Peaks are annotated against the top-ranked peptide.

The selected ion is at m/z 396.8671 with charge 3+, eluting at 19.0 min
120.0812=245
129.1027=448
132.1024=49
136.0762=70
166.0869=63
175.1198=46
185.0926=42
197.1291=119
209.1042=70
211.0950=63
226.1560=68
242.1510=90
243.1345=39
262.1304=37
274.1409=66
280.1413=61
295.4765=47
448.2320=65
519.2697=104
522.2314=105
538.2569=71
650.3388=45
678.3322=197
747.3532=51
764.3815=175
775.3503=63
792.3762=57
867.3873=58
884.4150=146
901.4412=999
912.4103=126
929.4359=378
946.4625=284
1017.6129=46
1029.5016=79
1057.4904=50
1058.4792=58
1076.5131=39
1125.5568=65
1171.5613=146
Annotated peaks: 132.1024 y1; 136.0762 Y immonium; 242.1510 y2-H2O; 243.1345 y2-NH3; 522.2314 b4; 650.3388 y5-NH3; 678.3322 b5; 764.3815 y6-H2O; 775.3503 b6-NH3; 792.3762 b6; 901.4412 a7; 912.4103 b7-NH3; 929.4359 b7; 1029.5016 a8; 1057.4904 b8
Putative IDs: {"RYSDRNHQI": 0.99}
Calculated monoisotopic mass: 1187.5796 Da
Bonds covered: 5 of 8
Order not fixed by the main ion series: R1-D4

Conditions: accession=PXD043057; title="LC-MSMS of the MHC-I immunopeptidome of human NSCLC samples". The sample comes from Homo sapiens. Experimental condition: material: lung tumor tissue; clinical group: non-small cell lung carcinoma; extract: MHC class I immunoprecipitation (W6/32), eluted peptides. The workflow contained no protease digestion step. The instrument used was orbitrap.